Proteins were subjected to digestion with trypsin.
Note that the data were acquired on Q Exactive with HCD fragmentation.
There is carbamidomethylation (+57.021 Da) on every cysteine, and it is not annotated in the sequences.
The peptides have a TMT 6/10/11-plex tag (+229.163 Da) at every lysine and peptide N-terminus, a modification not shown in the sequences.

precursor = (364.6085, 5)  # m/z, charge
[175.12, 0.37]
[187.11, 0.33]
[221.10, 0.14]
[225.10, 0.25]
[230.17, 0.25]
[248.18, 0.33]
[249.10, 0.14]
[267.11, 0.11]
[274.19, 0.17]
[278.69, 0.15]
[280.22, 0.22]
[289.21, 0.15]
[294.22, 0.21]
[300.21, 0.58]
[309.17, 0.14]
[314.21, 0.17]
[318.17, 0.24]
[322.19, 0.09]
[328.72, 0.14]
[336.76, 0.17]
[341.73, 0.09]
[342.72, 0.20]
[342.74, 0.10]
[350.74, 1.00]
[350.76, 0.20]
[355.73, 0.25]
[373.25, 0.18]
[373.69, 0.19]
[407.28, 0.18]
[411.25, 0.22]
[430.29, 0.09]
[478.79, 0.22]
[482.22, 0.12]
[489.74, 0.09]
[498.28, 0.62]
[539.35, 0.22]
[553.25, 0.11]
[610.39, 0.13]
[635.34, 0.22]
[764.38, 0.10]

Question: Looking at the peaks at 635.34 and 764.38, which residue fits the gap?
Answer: The residue matching the gap of 129.04 is glutamate (E), residue mass 129.04.

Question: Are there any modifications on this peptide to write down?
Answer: Negative.

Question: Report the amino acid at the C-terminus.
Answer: Arginine, written R.

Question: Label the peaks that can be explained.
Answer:
* 175.12 = y1
* 230.17 = whole tag
* 274.19 = y2
* 278.69 = b3 2+
* 309.17 = y5-H2O 2+
* 314.21 = b4 2+
* 318.17 = y5 2+
* 355.73 = b5-H2O 2+
* 373.69 = y6-H2O 2+
* 411.25 = y3
* 478.79 = b7 2+
* 489.74 = y8 2+
* 498.28 = y4
* 539.35 = b3-NH3
* 610.39 = b4-NH3
* 635.34 = y5
* 764.38 = y6

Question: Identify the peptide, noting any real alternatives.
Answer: RLGATIDVEHSHVR
Estimated confidence: 0.99
Next best: none

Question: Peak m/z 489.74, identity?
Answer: The peak at m/z 489.74 belongs to y8 2+, i.e. the last 8 residues (DVEHSHVR), charge 2+.

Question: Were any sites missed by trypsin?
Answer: The sequence shows 1: after R1.

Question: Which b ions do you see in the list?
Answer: b3, b4 and b7.